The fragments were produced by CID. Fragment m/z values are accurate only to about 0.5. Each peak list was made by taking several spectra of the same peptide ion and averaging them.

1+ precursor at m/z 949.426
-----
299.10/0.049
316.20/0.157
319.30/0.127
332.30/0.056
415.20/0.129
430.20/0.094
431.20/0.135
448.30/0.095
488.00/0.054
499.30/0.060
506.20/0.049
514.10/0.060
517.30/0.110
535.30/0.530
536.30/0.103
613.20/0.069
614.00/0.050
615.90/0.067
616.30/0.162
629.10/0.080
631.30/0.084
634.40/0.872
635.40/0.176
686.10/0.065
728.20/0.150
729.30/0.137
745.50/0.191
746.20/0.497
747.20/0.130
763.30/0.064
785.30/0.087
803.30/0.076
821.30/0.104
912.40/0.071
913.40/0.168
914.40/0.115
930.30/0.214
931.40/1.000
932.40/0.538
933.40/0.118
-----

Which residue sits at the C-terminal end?
The residue is lysine (K).

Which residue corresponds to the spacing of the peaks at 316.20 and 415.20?
Observed 99.00, residue mass 99.07, matched to valine (V).

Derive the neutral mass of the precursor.
It comes to 948.419 Da, via (m/z − 1.00728) × 1.

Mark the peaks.
316.20	b(2)
319.30	y(3)
415.20	b(3)
430.20	y(4)-H2O
431.20	y(4)-NH3
448.30	y(4)
517.30	y(5)-H2O
535.30	y(5)
536.30	y(5) 13C
616.30	y(6)-H2O
631.30	b(5)
634.40	y(6)
635.40	y(6) 13C
785.30	b(7)-H2O
931.40	prec-H2O

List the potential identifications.
WEVSEDGK
Reliability: very strong
Other possibilities: nothing close

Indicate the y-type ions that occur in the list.
y3, y4, y5 and y6.

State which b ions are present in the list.
b2, b3 and b5.